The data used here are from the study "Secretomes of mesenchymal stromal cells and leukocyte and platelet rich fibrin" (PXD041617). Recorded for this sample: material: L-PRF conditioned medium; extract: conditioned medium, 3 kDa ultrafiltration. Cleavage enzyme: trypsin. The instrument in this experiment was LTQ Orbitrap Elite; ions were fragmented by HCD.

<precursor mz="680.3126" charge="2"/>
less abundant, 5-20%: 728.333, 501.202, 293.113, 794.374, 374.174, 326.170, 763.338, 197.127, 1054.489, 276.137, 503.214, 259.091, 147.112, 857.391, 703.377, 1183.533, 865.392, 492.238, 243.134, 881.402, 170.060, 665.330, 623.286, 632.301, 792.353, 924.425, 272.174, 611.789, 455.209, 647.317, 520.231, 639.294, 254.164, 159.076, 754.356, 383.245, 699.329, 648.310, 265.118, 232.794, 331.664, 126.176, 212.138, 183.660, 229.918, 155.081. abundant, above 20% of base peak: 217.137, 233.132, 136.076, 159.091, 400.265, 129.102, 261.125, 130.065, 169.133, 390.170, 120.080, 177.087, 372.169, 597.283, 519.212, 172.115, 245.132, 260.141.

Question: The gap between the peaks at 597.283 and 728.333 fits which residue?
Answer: Delta = 131.050; match: methionine (M) (residue mass 131.040).

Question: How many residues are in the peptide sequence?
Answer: 11 residues.

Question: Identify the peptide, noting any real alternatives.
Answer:
1) M(ox)LEEIMKYEAS [99%]

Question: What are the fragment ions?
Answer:
177.09  y(2)
597.28  y(5)
728.33  y(6)
261.13  b(2)
390.17  b(3)
519.21  b(4)
632.30  b(5)
763.34  b(6)
1054.49  b(8)
1183.53  b(9)
159.08  y(2)-H2O
197.13  b(2)-CH4SO
326.17  b(3)-CH4SO
501.20  b(4)-H2O
233.13  a(2)
648.31  p-CH4SO²⁺
374.17  int. EIM
503.21  int. EEIM
136.08  Y immonium

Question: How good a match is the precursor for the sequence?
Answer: The theoretical m/z is 680.3122, which gives an error of +0.6 ppm.

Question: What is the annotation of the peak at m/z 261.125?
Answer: The peak at m/z 261.125 is the ion b(2), which here means the first 2 residues (ML), charge 1+.

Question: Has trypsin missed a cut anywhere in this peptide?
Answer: 1, namely after K7.